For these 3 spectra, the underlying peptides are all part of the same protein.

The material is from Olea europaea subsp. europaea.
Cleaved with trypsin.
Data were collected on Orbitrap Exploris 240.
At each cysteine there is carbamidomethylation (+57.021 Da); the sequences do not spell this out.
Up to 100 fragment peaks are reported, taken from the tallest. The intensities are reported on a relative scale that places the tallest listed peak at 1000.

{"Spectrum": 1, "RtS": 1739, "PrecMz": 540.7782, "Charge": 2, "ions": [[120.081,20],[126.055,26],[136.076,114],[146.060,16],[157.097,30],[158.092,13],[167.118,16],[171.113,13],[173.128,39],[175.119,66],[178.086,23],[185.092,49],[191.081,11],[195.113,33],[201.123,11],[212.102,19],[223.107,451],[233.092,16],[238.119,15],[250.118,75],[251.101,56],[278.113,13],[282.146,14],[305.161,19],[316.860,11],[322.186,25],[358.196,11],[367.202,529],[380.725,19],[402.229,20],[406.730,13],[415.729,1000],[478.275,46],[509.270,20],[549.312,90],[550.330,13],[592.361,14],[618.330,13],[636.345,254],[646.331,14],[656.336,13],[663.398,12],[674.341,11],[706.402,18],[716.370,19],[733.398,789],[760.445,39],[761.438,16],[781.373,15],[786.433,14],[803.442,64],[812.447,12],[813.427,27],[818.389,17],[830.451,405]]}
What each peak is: y1 175.12, y2 322.19, y4 478.28, y5 549.31, y6 636.35, y7 733.40, y7 2+ 367.20, y8 830.45, y8 2+ 415.73, b2 251.10, y1-NH3 158.09, y2-NH3 305.16, y6-H2O 618.33, y7-NH3 716.37, y7-H2O 2+ 358.20, y8-H2O 812.45, y8-NH3 813.43, b2-H2O 233.09, a2 223.11, int GV 157.10, int PP-CO 167.12, int PS 185.09, int PP 195.11, int PPS 282.15, int PPSAGV 509.27, Imm-F 120.08, Imm-Y 136.08
Leading candidate: SYPPSAGVFR
Probability: 0.99

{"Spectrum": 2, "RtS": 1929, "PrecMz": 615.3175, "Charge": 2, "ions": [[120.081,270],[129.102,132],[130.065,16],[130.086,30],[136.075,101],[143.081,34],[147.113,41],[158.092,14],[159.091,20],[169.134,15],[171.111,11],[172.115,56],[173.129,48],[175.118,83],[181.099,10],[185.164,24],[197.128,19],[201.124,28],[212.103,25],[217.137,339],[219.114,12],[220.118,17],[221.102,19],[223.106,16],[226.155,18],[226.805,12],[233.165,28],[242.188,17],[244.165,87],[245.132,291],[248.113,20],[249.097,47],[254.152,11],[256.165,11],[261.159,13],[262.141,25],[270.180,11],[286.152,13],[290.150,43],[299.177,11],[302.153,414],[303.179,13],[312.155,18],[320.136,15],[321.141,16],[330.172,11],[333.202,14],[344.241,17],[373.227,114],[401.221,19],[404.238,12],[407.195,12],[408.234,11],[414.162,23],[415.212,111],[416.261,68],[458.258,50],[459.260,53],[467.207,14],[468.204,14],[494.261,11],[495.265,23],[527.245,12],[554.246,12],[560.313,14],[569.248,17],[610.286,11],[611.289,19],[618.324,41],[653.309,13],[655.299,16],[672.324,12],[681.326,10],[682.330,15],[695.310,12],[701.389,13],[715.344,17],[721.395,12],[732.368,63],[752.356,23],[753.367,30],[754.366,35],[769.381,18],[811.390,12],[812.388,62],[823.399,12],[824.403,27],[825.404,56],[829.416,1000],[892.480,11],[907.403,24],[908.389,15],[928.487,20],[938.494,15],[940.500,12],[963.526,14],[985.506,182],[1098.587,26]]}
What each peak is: y1 175.12, y2 303.18, y3 416.26, y5 618.32, y6 732.37, y7 829.42, y7 2+ 415.21, y8 928.49, y9 985.51, y10 1098.59, b2 245.13, b3 302.15, b4 401.22, y1-NH3 158.09, y2-NH3 286.15, y6-NH3 715.34, y7-NH3 812.39, b7-NH3 682.33, a2 217.14, a4 373.23, int VP-CO 169.13, int LG 171.11, int VP 197.13, int PN 212.10, int GVP 254.15, int LGV 270.18, int PNSD 414.16, int PNSDL 527.25
Leading candidate: MLGVPNSDLQR
Probability: 0.99

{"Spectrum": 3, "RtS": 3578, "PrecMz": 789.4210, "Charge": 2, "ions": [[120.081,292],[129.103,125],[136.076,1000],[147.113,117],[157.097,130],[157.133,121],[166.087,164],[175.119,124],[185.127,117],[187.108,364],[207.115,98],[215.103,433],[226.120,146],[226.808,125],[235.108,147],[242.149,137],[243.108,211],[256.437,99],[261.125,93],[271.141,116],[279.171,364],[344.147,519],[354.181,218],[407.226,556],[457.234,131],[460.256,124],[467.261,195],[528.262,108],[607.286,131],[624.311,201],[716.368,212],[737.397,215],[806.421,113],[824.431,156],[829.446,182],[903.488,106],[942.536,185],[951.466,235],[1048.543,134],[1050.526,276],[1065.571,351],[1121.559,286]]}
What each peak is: y1 166.09, y2 279.17, b2 157.10, b3 271.14, b6 624.31, b7 737.40, b8 824.43, b10 1065.57, b6-NH3 607.29, b8-H2O 806.42, b10-NH3 1048.54, a2 129.10, int PQQI 467.26, Imm-F 120.08, Imm-Y 136.08
Leading candidate: VGNPQQISLQYALF
Probability: 0.99

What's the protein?
Glucan endo-1,3-beta-glucosidase, acidic-like (OLEA9_A066957, A0A8S0T8E1).

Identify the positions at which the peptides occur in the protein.
MLGVPNSDLQR (80-90), SYPPSAGVFR (171-180), VGNPQQISLQYALF (212-225).

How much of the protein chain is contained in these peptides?
covered=35; length=343 residues; coverage=10%